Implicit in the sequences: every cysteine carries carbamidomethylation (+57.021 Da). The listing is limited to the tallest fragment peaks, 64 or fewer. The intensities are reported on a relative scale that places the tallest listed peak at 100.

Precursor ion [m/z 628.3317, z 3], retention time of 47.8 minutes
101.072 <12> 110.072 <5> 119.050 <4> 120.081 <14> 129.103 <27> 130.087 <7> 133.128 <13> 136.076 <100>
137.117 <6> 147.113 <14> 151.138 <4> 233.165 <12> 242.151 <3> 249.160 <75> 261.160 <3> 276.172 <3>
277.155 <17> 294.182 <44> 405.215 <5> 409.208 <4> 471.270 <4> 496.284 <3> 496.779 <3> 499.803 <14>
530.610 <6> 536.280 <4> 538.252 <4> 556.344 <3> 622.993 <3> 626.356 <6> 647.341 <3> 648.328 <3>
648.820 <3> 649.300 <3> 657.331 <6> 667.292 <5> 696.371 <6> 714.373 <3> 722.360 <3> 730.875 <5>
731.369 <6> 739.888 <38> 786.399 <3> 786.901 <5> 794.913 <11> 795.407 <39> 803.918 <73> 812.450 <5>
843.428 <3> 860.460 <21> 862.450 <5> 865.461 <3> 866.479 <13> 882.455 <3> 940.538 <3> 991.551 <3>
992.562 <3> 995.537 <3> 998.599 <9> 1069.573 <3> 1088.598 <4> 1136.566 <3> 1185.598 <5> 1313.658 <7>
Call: YLQSVRPLMKEEDFK
Reliability: firm, 99%
Close rivals: none in contention
Modified residues: none
Formula: C85H135N21O25S
Calculated mass: 1881.9659 Da
Precursor error: +3.9 ppm
Explained intensity: 75%
Bonds covered: 11 of 14
Protein: Carnitine O-palmitoyltransferase 1, liver isoform (CPT1A, P50416)
Residues: 186-200
Taxon: Homo sapiens
Neutral mass: 1881.973 Da
Ions assigned: y1 147.113, y2 294.182, y3 409.208, y4 538.252, y5 667.292, y9 1136.566, y11++ 696.371, y12++ 739.888, y13++ 803.918, y13+++ 536.280, y14++ 860.460, b2 277.155, b3 405.215, b9 1088.598, b13++ 795.407, y1-H2O 129.103, y1-NH3 130.087, y2-H2O 276.172, y12-NH3++ 731.369, y13-H2O++ 794.913, b13-H2O++ 786.399, a2 249.160, int LQ 242.151, int QSVR 471.270, immonium Q 101.072, immonium F 120.081, immonium Y 136.076, b13-H2O++ isotope 786.901

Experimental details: The sample is from Homo sapiens. Sample details: extract: whole proteome; method: triplex SILAC (light/medium/heavy), basic reversed-phase fractionation, Q Exactive; silac mix: light DMSO, medium lenalidomide 1 uM, heavy lenalidomide 10 uM; fraction: 12. Digestion was done with trypsin. Fragmentation technique: HCD.